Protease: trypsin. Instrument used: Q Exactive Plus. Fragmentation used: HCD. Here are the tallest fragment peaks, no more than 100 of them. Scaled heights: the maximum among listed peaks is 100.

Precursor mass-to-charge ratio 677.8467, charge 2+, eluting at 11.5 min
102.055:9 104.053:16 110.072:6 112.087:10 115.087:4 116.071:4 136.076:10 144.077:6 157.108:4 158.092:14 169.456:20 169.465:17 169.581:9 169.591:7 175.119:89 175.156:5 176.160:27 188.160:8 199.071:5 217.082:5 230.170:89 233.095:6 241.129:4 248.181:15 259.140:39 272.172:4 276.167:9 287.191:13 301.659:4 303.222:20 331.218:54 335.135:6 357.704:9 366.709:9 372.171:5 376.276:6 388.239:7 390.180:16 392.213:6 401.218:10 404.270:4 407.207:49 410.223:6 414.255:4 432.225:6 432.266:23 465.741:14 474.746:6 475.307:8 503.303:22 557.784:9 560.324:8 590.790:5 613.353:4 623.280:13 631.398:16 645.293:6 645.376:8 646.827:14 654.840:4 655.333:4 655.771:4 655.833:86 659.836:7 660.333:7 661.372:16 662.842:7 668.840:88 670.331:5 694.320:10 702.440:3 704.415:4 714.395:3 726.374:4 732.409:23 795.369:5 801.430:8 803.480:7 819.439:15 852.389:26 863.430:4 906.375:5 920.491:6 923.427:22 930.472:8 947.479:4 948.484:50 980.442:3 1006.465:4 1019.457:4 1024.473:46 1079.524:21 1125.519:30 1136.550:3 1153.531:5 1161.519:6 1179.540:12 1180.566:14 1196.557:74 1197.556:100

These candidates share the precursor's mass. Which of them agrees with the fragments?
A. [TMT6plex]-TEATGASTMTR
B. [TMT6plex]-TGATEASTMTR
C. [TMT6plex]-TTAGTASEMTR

C; [TMT6plex]-TTAGTASEMTR.

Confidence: very strong
Explained peaks: 102.06: imm E, 104.05: imm M, 112.09: imm R-NH3, 157.11: y(1)-H2O, 158.09: y(1)-NH3, 175.12: y(1), 199.07: SE-H2O internal, 217.08: SE internal, 230.17: tag ion, 233.10: MT internal, 259.14: y(2)-NH3, 276.17: y(2), 303.22: a(1), 331.22: b(1), 390.18: y(3)-NH3, 404.27: a(2), 407.21: y(3), 414.26: b(2)-H2O, 432.27: b(2), 475.31: a(3), 503.30: b(3), 560.32: b(4), 623.28: y(5), 661.37: b(5), 668.84: p-H2O 2+, 694.32: y(6), 704.42: a(6), 714.40: b(6)-H2O, 732.41: b(6), 795.37: y(7), 801.43: b(7)-H2O, 819.44: b(7), 852.39: y(8), 920.49: a(8), 923.43: y(9), 930.47: b(8)-H2O, 948.48: b(8), 1006.47: y(10)-H2O, 1024.47: y(10), 1079.52: b(9), 1180.57: b(10)